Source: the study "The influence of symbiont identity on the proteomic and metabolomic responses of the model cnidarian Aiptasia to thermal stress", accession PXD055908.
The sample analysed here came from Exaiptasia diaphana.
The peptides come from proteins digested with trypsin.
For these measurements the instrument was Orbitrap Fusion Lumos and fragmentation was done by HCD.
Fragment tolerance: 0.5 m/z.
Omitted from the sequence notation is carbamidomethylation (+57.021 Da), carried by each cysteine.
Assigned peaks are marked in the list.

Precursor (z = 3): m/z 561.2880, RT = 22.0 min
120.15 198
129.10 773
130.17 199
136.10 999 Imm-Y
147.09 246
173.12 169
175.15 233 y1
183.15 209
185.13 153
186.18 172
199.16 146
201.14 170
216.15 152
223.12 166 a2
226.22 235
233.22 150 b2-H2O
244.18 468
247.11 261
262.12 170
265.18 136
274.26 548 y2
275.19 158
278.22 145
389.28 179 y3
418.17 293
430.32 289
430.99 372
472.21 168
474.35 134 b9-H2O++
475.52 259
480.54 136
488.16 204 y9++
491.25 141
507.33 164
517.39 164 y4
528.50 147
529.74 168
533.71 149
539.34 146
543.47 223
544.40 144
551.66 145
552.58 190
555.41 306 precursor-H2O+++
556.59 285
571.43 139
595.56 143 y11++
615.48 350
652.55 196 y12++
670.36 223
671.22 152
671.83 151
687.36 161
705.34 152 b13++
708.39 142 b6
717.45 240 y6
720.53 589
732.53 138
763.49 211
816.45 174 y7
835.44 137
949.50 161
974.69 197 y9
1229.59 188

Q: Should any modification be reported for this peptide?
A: No, there is none to report.

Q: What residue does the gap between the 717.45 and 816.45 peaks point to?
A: The peaks are 99.00 apart, matching valine (V) with residue mass 99.07.

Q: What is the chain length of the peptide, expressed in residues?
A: The peptide is 15 residues long.

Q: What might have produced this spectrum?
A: YSQNSQGTVSIKDVR (0.99)